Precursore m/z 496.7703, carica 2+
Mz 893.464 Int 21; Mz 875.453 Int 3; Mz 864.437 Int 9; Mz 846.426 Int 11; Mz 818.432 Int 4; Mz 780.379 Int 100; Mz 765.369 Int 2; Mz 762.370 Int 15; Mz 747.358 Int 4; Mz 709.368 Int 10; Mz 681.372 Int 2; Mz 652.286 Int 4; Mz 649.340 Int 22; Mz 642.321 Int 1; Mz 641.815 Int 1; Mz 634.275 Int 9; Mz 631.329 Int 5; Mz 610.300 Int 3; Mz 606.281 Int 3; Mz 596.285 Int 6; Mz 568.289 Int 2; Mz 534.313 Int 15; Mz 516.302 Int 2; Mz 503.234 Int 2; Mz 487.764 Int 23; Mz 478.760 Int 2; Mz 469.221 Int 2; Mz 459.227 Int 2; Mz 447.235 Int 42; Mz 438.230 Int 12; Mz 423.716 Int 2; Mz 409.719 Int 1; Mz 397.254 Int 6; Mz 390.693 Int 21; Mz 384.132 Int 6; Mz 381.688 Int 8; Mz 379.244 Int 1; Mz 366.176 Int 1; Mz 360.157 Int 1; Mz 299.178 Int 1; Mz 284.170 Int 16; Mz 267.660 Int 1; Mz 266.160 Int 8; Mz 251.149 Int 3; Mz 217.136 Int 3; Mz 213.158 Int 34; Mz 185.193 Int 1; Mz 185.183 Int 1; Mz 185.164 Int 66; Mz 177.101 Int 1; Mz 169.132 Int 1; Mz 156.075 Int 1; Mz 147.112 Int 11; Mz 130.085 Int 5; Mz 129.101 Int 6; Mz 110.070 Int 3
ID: VLMDHIHK - confident
Modifications: none | Matched intensity: 91% | Bond coverage: 7 of 7 | Precursor neutral mass: 991.526 Da | Residues the ladder does not order: none
Fragment matches:
147.112 → y1
284.170 → y2
397.254 → y3
534.313 → y4
267.660 → y4^2
649.340 → y5
780.379 → y6
390.693 → y6^2
893.464 → y7
447.235 → y7^2
213.158 → b2
459.227 → b4
596.285 → b5
709.368 → b6
846.426 → b7
423.716 → b7^2
129.101 → y1-H2O
130.085 → y1-NH3
266.160 → y2-H2O
379.244 → y3-H2O
516.302 → y4-H2O
631.329 → y5-H2O
762.370 → y6-H2O
381.688 → y6-H2O^2
875.453 → y7-H2O
438.230 → y7-H2O^2
185.164 → a2
568.289 → a5
681.372 → a6
818.432 → a7
487.764 → prec-H2O^2
251.149 → internal HI
360.157 → internal LMD
366.176 → internal DHI
384.132 → internal MDH
503.234 → internal DHIH
110.070 → immonium H

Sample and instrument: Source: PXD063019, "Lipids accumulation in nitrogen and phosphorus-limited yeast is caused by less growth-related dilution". Species listed for the study: Yarrowia lipolytica and Rhodotorula toruloides. The sample: strain: IFO0880; material: cells; method: label-free data-dependent acquisition, Orbitrap Fusion Lumos. The peptides come from proteins digested with trypsin. These are HCD spectra.